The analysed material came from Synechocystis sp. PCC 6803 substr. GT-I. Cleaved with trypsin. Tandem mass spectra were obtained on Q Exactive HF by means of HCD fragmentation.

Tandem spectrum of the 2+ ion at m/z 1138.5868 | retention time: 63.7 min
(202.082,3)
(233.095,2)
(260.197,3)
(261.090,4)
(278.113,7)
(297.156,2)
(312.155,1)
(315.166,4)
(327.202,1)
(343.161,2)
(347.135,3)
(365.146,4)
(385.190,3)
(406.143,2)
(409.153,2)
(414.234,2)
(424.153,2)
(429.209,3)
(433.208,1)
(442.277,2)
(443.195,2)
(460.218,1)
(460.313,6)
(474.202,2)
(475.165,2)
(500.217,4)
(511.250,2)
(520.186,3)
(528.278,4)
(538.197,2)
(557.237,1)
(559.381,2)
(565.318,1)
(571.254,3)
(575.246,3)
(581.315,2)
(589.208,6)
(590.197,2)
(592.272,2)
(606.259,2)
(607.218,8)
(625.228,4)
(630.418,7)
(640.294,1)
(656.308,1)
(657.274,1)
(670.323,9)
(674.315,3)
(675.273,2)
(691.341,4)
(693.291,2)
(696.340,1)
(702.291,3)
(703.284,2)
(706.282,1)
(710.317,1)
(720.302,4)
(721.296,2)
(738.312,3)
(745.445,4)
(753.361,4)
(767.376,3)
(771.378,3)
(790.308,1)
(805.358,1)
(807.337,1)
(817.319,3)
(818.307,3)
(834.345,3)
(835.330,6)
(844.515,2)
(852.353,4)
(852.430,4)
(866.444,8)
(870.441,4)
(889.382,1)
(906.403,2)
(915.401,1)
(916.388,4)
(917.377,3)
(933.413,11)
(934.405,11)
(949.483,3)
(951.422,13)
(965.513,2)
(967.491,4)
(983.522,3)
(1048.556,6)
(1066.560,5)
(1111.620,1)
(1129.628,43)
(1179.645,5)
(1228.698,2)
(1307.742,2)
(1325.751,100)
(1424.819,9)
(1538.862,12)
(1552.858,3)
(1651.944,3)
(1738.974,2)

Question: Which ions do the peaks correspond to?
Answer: {"y2 +LK": 260.197, "y4 +TV": 460.313, "y5 +V": 559.381, "y6 +A": 630.418, "y7 +D": 745.445, "y8 +V": 844.515, "y11 +PGM": 1129.628, "y11²⁺": 565.318, "y12 +V": 1228.698, "y13 +P": 1325.751, "y14 +V": 1424.819, "y15 +N": 1538.862, "y16 +L": 1651.944, "y17 +S": 1738.974, "b2 +EM": 261.090, "b3 +Y": 424.153, "b4 +N": 538.197, "b5 +S": 625.228, "b6 +L": 738.312, "b7 +N": 852.353, "b8 +V": 951.422, "y11-H2O": 1111.620, "y13-H2O": 1307.742, "b3-H2O": 406.143, "b4-H2O": 520.186, "b5-H2O": 607.218, "b6-H2O": 720.302, "b7-H2O": 834.345, "b7-NH3": 835.330, "b8-H2O": 933.413, "b8-NH3": 934.405, "a2": 233.095, "a6": 710.317, "internal-NS": 202.082, "internal-YN": 278.113, "internal-NSL-H2O": 297.156, "internal-NSL": 315.166, "internal-LNV": 327.202, "internal-YNS-H2O": 347.135, "internal-YNS": 365.146, "internal-VPGM": 385.190, "internal-MYN": 409.153, "internal-SLNV": 414.234, "internal-NSLN": 429.209, "internal-PGMVD": 500.217, "internal-PGMVDA": 571.254, "internal-PVPGMV": 581.315}

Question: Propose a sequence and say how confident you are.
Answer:
  EMYNSLNVPVPGMVDAVTVLK, probability 99%

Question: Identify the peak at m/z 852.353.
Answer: m/z 852.353: b7, the first 7 residues (EMYNSLN), charge 1+.

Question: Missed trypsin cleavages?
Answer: The peptide contains none.